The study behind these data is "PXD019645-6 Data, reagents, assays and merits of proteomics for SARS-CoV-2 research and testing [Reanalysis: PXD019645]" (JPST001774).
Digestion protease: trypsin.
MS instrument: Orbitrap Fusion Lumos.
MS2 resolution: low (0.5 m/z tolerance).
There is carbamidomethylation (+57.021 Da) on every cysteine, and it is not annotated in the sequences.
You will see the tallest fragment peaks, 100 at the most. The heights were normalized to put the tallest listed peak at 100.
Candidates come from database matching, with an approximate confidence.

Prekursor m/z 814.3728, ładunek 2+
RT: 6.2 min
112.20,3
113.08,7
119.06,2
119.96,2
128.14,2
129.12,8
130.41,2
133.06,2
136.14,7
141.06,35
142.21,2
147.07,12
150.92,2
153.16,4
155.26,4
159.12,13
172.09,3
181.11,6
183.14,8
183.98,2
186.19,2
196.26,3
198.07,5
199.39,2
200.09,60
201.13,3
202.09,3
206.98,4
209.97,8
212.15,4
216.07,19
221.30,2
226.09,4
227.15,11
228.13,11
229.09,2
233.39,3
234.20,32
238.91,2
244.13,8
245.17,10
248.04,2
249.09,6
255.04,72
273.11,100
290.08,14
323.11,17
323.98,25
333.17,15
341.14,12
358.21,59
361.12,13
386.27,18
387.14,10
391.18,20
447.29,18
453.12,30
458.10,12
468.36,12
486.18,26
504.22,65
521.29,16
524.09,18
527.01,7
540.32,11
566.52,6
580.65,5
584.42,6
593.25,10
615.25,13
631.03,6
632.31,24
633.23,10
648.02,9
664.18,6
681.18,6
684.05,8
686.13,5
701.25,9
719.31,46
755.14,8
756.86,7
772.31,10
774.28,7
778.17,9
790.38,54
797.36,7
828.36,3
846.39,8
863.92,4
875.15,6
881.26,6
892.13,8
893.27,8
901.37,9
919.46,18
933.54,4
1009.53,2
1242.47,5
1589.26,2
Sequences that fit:
1. GTNIYCEASQGNVSK (0.99)
Modified residues: only the fixed ones | Formula: C66H106N20O26S | Theoretical neutral mass: 1626.7308 Da | Precursor error: +0.2 ppm | Matched intensity: 58% | Cleavages seen: 13 of 14 | Precursor neutral mass: 1626.731 Da | Residues the ladder does not order: G1-T2
Peaks accounted for: 129.12 y(1)-H2O | 136.14 imm. Y | 141.06 b(2)-H2O | 147.07 y(1) | 159.12 b(2) | 216.07 y(2)-H2O | 234.20 y(2) | 245.17 a(3) | 255.04 b(3)-H2O | 273.11 b(3) | 333.17 y(3) | 358.21 a(4) | 386.27 b(4) | 447.29 y(4) | 486.18 y(5)-H2O | 504.22 y(5) | 521.29 a(5) | 540.32 y(10)++ | 615.25 y(6)-NH3 | 632.31 y(6) | 633.23 y(6) isotope | 701.25 y(7)-H2O | 719.31 y(7) | 772.31 y(8)-H2O | 790.38 y(8) | 901.37 y(9)-H2O | 919.46 y(9) | 1242.47 y(11)